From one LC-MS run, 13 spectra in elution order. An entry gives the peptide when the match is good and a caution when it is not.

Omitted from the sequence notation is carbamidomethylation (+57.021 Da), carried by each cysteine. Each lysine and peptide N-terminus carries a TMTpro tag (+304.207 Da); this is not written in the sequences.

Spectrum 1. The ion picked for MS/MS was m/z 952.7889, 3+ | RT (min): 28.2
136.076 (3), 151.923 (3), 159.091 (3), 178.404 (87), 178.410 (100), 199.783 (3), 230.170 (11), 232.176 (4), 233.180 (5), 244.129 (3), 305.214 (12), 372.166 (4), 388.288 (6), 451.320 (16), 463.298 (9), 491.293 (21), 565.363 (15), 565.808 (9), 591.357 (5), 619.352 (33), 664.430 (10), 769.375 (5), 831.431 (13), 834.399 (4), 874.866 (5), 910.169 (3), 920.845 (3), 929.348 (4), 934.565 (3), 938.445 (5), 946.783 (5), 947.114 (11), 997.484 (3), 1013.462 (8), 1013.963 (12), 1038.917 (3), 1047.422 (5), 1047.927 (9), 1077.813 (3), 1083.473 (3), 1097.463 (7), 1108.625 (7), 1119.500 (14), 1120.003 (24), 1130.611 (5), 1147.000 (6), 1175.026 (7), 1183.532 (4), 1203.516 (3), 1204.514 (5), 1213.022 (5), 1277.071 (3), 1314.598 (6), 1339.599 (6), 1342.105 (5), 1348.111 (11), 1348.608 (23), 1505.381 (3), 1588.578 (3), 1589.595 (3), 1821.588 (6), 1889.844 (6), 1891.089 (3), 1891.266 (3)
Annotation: 451.320 y1 +K, 565.363 y2 +N, 664.430 y3 +V, 934.565 y6 +GNV, 1108.625 y8 +SS, 769.375 y11++ +YE[Cation:Na]D, 1013.462 y15++, 1119.500 y17++ +PD, 1183.532 y18++ +Q, 491.293 b1 +W, 619.352 b2 +Q, 831.431 b4 +PD, 1175.026 y18-NH3++, 463.298 a1, 591.357 a2, 946.783 parent-H2O+++, 947.114 parent-NH3+++, 136.076 immonium Y, 159.091 immonium W, 305.214 tag ion, 1013.963 y15++ 13C, 1120.003 y17++ 13C
Match: WQPDTEEEYEDSSGNVVNK with a sodium ion in place of a proton (+21.982 Da) (unlocalised)
Conf.: fairly high, 90%

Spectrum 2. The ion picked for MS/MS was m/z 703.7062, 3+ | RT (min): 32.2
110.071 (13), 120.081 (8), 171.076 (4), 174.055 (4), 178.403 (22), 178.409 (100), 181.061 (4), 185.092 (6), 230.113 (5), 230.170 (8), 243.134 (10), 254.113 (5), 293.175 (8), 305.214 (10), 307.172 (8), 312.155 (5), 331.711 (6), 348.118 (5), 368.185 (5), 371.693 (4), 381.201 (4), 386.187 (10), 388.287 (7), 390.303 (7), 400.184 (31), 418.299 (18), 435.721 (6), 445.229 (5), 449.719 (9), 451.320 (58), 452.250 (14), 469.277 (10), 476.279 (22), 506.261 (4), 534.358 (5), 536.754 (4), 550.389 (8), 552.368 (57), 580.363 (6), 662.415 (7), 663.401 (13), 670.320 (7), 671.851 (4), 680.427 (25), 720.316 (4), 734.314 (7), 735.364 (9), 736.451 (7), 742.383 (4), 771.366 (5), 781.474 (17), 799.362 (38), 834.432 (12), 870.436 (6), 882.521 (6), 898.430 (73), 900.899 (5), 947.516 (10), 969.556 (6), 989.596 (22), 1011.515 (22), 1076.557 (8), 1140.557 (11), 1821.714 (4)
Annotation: 451.320 y1 +K, 552.368 y2 +T, 680.427 y3 +Q, 781.474 y4 +T, 882.521 y5 +T, 969.556 y6 +S, 452.250 b1 +M[Oxidation], 670.320 b2 +W[Dioxidation], 799.362 b3 +E, 898.430 b4 +V, 1011.515 b5 +L, 1140.557 b6 +E, 534.358 y2-H2O, 662.415 y3-H2O, 663.401 y3-NH3, 331.711 y3-H2O++, 476.279 y6-H2O++, 735.364 b3-CH4SO, 834.432 b4-CH4SO, 947.516 b5-CH4SO, 1076.557 b6-CH4SO, 771.366 a3, 870.436 a4, 230.113 int TQ, 243.134 int LE, 348.118 int W[Dioxidation]E, 305.214 tag ion
Match: M[Oxidation]W[Dioxidation]EVLESTTQTK
Conf.: fairly high, 90%
Matched intensity: 55%; Residues whose order the peaks leave open: none

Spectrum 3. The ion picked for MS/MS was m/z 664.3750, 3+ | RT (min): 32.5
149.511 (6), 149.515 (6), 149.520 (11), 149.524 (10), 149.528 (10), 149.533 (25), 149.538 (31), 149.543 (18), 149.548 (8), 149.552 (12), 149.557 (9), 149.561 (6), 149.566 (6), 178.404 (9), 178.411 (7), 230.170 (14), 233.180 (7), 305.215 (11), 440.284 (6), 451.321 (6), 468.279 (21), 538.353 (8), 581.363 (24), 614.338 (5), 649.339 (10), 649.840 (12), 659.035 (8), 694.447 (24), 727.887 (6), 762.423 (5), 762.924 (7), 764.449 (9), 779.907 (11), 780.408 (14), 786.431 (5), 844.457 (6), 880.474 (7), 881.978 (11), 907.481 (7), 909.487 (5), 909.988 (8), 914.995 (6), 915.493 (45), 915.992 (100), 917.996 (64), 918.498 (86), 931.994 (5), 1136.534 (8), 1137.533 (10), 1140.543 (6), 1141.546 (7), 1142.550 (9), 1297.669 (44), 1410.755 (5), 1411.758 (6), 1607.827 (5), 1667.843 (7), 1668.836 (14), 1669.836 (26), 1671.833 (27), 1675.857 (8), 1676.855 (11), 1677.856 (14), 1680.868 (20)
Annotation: 451.321 y1 +K, 538.353 y2 +S, 786.431 y4 +PE[Cation:Na], 1297.669 y9, 649.339 y9++, 1410.755 y10 +I, 762.423 y11++ +L, 468.279 b1 +Y, 581.363 b2 +L, 694.447 b3 +I, 440.284 a1, 305.215 tag ion, 649.840 y9++ 13C, 762.924 y11++ 13C, 1411.758 y10 13C
Match: YLIPNATQPESK, carrying a sodium ion in place of a proton (+21.982 Da) at an undetermined site
Conf.: fairly high, 90%

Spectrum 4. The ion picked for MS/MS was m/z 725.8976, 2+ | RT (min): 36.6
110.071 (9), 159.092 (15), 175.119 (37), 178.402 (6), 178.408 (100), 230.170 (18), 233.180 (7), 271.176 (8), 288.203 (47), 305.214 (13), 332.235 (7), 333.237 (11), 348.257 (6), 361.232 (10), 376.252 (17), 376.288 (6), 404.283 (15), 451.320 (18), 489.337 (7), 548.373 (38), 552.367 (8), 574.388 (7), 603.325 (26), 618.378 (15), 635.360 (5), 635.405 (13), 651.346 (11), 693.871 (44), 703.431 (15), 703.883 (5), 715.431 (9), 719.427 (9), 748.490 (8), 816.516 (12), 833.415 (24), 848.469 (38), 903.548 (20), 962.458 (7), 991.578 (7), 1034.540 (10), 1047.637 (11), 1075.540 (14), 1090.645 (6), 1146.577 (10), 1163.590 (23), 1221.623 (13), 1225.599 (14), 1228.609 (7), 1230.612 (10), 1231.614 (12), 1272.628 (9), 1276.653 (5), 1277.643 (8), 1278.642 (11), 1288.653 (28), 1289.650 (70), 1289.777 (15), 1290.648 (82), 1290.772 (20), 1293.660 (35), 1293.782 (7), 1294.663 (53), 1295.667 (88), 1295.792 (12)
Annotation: 175.119 y1 +R, 288.203 y2 +L, 603.325 y4 +WE, 833.415 y6 +TE, 962.458 y7 +E, 1075.540 y8 +L, 376.252 b1 +A, 489.337 b2 +L, 618.378 b3 +E, 719.427 b4 +T, 848.469 b5 +E, 1034.540 b6 +W, 1163.590 b7 +E, 271.176 y2-NH3, 348.257 a1, 159.092 immonium W, 305.214 tag ion
Match: ALETEWELR
Conf.: high, 99%
Matched intensity: 25%; Residues whose order the peaks leave open: none

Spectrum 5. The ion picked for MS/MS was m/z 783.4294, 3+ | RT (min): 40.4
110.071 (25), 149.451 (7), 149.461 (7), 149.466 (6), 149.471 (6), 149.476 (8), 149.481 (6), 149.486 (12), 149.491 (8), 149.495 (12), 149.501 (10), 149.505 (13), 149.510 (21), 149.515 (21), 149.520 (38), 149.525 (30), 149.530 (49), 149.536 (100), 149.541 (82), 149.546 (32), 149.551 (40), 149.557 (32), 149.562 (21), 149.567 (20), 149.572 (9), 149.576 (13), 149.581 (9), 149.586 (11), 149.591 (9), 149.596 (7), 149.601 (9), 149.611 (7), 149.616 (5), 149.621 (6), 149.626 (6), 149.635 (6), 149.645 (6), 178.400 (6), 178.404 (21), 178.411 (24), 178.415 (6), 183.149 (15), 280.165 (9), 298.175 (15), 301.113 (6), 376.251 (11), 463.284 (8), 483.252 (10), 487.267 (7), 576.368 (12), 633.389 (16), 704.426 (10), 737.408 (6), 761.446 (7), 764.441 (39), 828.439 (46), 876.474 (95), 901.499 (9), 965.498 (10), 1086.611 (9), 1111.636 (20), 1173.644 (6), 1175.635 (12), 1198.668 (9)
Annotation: 828.439 y7, 965.498 y8 +H, 483.252 y8++, 1175.635 y10 +PL, 376.251 b1 +A, 463.284 b2 +S, 576.368 b3 +L, 633.389 b4 +G, 704.426 b5 +A, 761.446 b6 +G, 876.474 b7 +D, 1086.611 b9 +PL, 1173.644 b10 +S, 764.441 y7-CH4SO, 901.499 y8-CH4SO, 1111.636 y10-CH4SO, 1198.668 y11-CH4SO, 280.165 int PLS-H2O, 298.175 int PLS, 301.113 int GAGD, 110.071 immonium H
Match: ASLGAGDPLSPLHPARPLQM[Oxidation]
Conf.: fairly high, 85%
Other candidates: ASLGAGDPLSPLHP[Oxidation]ARPLQM [very low, 5%]; ASLGAGDPLSPLHPARP[Oxidation]LQM [very low, 5%]
Matched intensity: 33%; Residues whose order the peaks leave open: P8-L9, P11-L12, P14-M20

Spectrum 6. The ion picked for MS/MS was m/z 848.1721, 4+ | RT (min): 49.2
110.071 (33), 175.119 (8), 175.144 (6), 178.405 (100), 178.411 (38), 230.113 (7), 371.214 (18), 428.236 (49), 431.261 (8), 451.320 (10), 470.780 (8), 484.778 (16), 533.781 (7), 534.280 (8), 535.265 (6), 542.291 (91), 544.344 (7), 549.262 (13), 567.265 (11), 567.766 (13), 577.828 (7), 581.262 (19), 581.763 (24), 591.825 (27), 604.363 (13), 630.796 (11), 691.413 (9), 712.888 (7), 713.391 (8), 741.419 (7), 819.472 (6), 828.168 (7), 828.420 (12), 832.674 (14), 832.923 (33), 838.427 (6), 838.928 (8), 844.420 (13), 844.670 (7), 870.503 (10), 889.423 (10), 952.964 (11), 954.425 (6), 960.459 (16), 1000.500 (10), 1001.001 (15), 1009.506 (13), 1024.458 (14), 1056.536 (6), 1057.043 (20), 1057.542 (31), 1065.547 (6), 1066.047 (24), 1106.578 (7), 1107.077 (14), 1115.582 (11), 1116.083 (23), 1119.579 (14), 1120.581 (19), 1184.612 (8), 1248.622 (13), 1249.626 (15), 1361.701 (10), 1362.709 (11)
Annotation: no assignments
Match: unknown

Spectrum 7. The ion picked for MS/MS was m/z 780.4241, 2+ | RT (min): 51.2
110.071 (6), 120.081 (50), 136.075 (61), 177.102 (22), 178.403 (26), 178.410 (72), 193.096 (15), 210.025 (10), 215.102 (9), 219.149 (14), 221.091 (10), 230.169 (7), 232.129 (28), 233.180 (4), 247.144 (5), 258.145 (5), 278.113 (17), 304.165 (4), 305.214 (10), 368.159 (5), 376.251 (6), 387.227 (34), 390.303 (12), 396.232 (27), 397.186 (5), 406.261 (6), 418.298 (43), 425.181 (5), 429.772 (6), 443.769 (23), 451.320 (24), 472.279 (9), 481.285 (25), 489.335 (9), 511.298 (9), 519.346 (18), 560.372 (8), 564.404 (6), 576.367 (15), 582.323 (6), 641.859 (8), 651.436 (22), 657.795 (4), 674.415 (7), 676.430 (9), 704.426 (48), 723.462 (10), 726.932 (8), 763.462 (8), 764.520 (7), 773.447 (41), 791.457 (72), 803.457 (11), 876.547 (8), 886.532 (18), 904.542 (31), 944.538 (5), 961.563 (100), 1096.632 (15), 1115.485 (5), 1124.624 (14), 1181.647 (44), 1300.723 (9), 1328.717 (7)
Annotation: 232.129 y2 +VN, 418.298 b1 +I, 519.346 b2 +T, 576.367 b3 +G, 704.426 b4 +Q, 791.457 b5 +S, 904.542 b6 +L, 961.563 b7 +G, 1124.624 b8 +Y, 1181.647 b9 +G, 1328.717 b10 +F, 215.102 y2-NH3, 773.447 b5-H2O, 886.532 b6-H2O, 944.538 b7-NH3, 390.303 a1, 676.430 a4, 763.462 a5, 876.547 a6, 1096.632 a8, 1300.723 a10, 193.096 int GY-CO, 219.149 int FV-CO, 221.091 int GY, 247.144 int FV, 258.145 int SLG, 278.113 int GYG, 304.165 int GFV, 368.159 int YGF, 425.181 int GYGF, 120.081 immonium F, 136.075 immonium Y, 305.214 tag ion
Match: ITGQSLGYGFVN
Conf.: high, 99%
Matched intensity: 64%; Residues whose order the peaks leave open: V11-N12

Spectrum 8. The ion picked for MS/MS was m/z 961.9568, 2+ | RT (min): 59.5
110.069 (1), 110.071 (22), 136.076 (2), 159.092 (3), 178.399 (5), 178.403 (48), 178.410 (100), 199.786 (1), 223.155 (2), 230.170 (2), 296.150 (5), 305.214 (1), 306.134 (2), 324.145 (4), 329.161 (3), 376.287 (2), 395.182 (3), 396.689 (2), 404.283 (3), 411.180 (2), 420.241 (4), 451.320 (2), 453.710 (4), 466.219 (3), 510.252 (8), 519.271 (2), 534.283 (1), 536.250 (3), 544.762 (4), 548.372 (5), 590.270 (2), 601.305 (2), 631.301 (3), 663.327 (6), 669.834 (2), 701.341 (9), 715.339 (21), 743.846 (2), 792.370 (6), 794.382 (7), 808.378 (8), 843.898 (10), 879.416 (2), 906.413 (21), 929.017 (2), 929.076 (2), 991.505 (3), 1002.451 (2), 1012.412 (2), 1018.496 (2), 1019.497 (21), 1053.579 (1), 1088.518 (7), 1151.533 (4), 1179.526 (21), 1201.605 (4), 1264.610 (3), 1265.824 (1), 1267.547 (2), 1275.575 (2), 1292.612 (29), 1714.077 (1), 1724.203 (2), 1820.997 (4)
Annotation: 631.301 y5, 420.241 b1 +D, 534.283 b2 +N, 663.327 b3 +E, 792.370 b4 +E, 906.413 b5 +N, 1019.497 b6 +I, 1179.526 b7 +C, 1292.612 b8 +L, 715.339 b9++ +H, 808.378 b10++ +W, 843.898 b11++ +A, 879.416 b12++ +A, 1275.575 b8-NH3, 991.505 a6, 1151.533 a7, 1264.610 a8, 329.161 int WAA, 395.182 int HWA, 411.180 int CLH, 466.219 int HWAA, 110.071 immonium H, 159.092 immonium W, 305.214 tag ion
Match: DNEENICLHWAAF
Conf.: high, 99%
Matched intensity: 43%; Residues whose order the peaks leave open: none

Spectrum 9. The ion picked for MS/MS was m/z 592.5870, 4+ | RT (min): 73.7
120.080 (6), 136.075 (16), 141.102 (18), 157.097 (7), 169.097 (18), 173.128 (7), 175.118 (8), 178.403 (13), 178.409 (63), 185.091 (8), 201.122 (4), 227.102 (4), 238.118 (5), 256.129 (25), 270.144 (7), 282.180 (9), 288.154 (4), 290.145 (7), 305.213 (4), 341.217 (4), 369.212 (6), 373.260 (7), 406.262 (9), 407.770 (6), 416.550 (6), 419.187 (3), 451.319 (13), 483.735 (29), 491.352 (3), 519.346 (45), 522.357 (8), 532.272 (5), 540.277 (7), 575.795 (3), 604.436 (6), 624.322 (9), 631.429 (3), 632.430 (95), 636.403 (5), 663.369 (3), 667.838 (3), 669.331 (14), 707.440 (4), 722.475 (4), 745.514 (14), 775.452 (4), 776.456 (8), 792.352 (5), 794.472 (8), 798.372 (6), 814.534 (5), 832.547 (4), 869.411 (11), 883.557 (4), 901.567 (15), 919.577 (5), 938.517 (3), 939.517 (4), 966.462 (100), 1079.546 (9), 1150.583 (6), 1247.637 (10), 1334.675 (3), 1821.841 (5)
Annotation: 175.118 y1 +R, 290.145 y2 +D, 419.187 y3 +E, 532.272 y4 +L, 669.331 y5 +H, 798.372 y6 +E, 869.411 y7 +A, 966.462 y8 +P, 483.735 y8++, 1079.546 y9 +L, 540.277 y9++, 1150.583 y10 +A, 575.795 y10++, 1247.637 y11 +P, 624.322 y11++, 416.550 y11+++, 1334.675 y12 +S, 667.838 y12++, 406.262 b1 +T, 519.346 b2 +L, 632.430 b3 +L, 745.514 b4 +I, 832.547 b5 +S, 919.577 b6 +S, 814.534 b5-H2O, 901.567 b6-H2O, 491.352 a2, 604.436 a3, 141.102 int PA-CO, 157.097 int SP-CO, 169.097 int PA, 173.128 int IS-CO, 185.091 int SP, 201.122 int IS, 238.118 int SPA-H2O, 256.129 int SPA, 270.144 int ISS-H2O, 282.180 int PAL, 288.154 int ISS, 369.212 int LSPA, 305.213 tag ion
Match: TLLISSLSPALPAEHLEDR with an M+1 precursor
Conf.: high, 99%
Matched intensity: 74%; Residues whose order the peaks leave open: none

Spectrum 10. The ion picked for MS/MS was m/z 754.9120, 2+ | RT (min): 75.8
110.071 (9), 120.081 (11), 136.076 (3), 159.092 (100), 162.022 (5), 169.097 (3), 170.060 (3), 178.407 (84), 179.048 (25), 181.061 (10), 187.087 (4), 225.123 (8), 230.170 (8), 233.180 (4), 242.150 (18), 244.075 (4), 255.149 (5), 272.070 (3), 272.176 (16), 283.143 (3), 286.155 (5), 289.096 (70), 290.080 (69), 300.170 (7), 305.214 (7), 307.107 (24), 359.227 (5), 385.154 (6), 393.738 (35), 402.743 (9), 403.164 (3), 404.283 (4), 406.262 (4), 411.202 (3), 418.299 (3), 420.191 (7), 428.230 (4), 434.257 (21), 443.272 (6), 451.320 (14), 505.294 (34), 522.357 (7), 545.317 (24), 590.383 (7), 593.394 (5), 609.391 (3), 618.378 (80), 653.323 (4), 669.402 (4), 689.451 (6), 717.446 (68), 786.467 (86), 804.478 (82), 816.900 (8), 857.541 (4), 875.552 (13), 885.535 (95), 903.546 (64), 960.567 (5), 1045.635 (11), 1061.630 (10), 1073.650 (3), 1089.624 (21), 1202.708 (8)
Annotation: 179.048 y1 +C, 307.107 y2 +Q, 420.191 y3 +L, 434.257 b1 +E, 505.294 b2 +A, 618.378 b3 +L, 717.446 b4 +V, 804.478 b5 +S, 903.546 b6 +V, 1089.624 b7 +W, 1202.708 b8 +L, 289.096 y2-H2O, 290.080 y2-NH3, 403.164 y3-NH3, 786.467 b5-H2O, 885.535 b6-H2O, 406.262 a1, 590.383 a3, 689.451 a4, 875.552 a6, 1061.630 a7, 242.150 int LQ, 272.176 int WL-CO, 286.155 int VW, 300.170 int WL, 428.230 int WLQ, 159.092 immonium W, 305.214 tag ion
Match: EALVSVWLQC
Conf.: high, 99%
Matched intensity: 74%; Residues whose order the peaks leave open: none

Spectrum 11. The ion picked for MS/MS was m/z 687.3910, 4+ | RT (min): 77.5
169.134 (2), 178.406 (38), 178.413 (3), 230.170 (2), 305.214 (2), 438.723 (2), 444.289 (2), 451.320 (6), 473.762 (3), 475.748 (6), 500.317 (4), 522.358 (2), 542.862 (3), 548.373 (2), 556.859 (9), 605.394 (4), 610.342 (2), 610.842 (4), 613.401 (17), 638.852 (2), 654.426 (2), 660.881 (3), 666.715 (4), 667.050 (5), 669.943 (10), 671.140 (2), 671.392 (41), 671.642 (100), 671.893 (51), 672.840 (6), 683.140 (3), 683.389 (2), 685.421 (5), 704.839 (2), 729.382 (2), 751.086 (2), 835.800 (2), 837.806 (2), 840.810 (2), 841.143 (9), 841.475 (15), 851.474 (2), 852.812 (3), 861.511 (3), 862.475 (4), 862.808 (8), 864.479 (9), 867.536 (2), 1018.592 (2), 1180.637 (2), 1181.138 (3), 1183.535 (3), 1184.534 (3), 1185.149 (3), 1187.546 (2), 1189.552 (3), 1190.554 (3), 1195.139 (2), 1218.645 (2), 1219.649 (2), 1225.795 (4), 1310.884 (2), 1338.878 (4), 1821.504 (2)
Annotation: 451.320 y1 +K, 522.358 y2 +A, 685.421 y3 +Y, 475.748 y5++ +QD[Cation:Na], 704.839 y9++, 500.317 b6++, 556.859 b7++ +L, 1225.795 b8 +L, 613.401 b8++, 1338.878 b9 +L, 669.943 b9++, 672.840 y9-CH4SO++, 654.426 b3-NH3, 1310.884 a9, 671.392 parent-CH4SO++++, 683.140 parent-NH3++++, 305.214 tag ion, 671.642 parent-CH4SO++++ 13C, 671.893 parent-CH4SO++++ 13C2, 683.389 parent-NH3++++ 13C
Match: RPILQSLLLPVM[Oxidation]DQDYAK with a sodium ion in place of a proton (+21.982 Da) (unlocalised)
Conf.: low, 40%
Other candidates: another sequence or form [low, 60%]

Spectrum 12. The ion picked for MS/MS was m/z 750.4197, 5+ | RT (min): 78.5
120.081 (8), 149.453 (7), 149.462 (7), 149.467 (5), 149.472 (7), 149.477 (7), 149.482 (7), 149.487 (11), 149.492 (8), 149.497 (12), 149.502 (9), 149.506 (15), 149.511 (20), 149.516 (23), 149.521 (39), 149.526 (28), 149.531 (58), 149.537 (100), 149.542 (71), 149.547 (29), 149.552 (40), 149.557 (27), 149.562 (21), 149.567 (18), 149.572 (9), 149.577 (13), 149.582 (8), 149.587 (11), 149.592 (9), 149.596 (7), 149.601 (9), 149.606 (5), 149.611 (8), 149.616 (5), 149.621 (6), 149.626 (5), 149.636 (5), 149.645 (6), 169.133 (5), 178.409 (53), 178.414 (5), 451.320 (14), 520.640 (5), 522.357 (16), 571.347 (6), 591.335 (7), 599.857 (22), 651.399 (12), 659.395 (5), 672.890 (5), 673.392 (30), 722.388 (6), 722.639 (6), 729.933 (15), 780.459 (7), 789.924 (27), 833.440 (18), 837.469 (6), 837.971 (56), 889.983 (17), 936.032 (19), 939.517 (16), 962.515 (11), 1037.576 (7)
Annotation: 451.320 y1 +K, 522.357 y2 +A, 651.399 y3 +E, 789.924 y12++, 833.440 y13++ +S, 889.983 y14++ +L, 939.517 y15++ +V, 1037.576 y17++ +PV, 571.347 b4++, 599.857 b5++ +G, 673.392 b6++ +F, 729.933 b7++ +I, 780.459 b8++ +T, 837.971 b9++ +D, 936.032 b11++ +PV, 962.515 b21+++, 120.081 immonium F
Match: KFEQGFITDPVVLSPSHTVGDVLEAK with a sodium ion in place of a proton (+21.982 Da) (unlocalised)
Conf.: fairly high, 90%

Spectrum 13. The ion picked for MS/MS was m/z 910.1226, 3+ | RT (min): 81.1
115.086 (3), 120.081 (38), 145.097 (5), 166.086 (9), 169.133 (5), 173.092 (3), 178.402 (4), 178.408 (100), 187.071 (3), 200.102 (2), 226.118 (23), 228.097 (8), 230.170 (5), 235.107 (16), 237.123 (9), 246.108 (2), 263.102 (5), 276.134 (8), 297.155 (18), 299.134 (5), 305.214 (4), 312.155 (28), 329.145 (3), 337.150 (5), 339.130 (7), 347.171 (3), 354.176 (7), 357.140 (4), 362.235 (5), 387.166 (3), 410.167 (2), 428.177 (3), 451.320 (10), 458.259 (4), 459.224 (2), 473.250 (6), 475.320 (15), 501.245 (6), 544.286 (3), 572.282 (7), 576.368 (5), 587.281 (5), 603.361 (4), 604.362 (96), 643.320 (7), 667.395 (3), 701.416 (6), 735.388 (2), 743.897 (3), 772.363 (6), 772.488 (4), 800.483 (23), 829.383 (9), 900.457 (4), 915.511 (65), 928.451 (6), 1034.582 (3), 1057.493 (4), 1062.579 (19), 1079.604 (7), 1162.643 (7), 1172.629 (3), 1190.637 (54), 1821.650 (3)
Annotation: 166.086 y1 +F, 237.123 y2 +A, 362.235 b1 +G, 475.320 b2 +L, 604.362 b3 +E, 701.416 b4 +P, 800.483 b5 +V, 915.511 b6 +D, 1062.579 b7 +F, 1190.637 b8 +Q, 1172.629 b8-H2O, 576.368 a3, 772.488 a5, 1034.582 a7, 1162.643 a8, 145.097 int TA-CO, 173.092 int TA, 187.071 int EG, 200.102 int QA, 226.118 int QP, 228.097 int SGT-H2O, 235.107 int DF-CO, 246.108 int SGT, 263.102 int DF, 276.134 int FQ, 297.155 int PQA, 312.155 int PVD, 329.145 int AAEG, 347.171 int AGFA, 354.176 int QPQ, 459.224 int PVDF, 501.245 int FQPQ, 572.282 int PQAGFA, 587.281 int PVDFQ, 120.081 immonium F, 305.214 tag ion
Match: GLEPVDFQPQAGFAAEGVESGTAF
Conf.: fairly high, 90%
Matched intensity: 70%; Residues whose order the peaks leave open: P9-T22

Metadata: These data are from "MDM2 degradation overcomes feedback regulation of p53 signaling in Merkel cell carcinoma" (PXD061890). organism=Homo sapiens. The peptides result from digestion with trypsin. For these measurements the instrument was Orbitrap Fusion Lumos and fragmentation was done by HCD.